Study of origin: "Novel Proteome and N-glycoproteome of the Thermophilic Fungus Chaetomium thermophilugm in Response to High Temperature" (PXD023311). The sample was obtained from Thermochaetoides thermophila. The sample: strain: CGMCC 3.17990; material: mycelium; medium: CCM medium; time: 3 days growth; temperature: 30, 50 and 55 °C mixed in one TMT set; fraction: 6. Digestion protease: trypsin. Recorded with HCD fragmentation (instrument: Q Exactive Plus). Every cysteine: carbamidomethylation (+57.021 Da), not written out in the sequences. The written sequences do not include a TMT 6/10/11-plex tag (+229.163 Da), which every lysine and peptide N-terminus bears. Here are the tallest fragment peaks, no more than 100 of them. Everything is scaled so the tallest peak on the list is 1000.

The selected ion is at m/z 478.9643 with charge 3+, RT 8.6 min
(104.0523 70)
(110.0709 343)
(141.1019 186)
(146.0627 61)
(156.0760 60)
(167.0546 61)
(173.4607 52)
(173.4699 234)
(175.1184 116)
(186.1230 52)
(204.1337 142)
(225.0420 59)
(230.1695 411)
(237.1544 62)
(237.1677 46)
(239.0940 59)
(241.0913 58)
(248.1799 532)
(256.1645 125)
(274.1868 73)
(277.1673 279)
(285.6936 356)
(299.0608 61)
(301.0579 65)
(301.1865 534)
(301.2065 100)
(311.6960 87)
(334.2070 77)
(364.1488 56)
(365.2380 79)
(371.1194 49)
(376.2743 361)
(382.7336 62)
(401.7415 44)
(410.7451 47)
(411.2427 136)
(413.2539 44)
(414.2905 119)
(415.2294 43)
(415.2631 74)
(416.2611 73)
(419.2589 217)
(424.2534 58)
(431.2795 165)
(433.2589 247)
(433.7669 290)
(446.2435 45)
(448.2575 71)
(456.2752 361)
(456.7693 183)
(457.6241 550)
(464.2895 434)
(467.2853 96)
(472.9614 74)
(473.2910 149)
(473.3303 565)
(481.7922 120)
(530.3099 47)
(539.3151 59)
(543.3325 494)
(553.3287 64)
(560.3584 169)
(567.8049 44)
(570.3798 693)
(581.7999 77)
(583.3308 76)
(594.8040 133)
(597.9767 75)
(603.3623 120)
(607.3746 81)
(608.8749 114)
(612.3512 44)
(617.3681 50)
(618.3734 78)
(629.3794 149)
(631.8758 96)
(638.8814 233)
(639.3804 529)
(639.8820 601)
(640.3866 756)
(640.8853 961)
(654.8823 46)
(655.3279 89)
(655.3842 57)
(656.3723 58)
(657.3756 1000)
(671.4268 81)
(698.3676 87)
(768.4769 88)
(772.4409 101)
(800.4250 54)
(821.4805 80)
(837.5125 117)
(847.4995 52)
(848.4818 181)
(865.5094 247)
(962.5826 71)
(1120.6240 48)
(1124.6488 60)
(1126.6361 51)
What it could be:
1) SRPPPTPPK: very high
Molecular formula: C60[13C]8H113N15[15N]2O16
Monoisotopic mass: 1433.8760 Da
Mass error: -3.5 ppm
Backbone bonds with an ion: 6 of 8
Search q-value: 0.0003
Peak assignments: 230.17 [whole tag], 237.15 [b2++], 237.17 [y2++], 277.17 [b3-NH3++], 285.69 [y3++], 334.21 [b4++], 376.27 [y1], 382.73 [b5++], 424.25 [b6-H2O++], 433.26 [b6++], 456.28 [b2-NH3], 472.96 [p-H2O+++], 473.29 [p-NH3+++], 473.33 [y2], 530.31 [b8++], 553.33 [b3-NH3], 570.38 [y3], 671.43 [y4], 768.48 [y5], 837.51 [a6], 847.50 [b6-H2O], 848.48 [b6-NH3], 865.51 [b6], 962.58 [y7]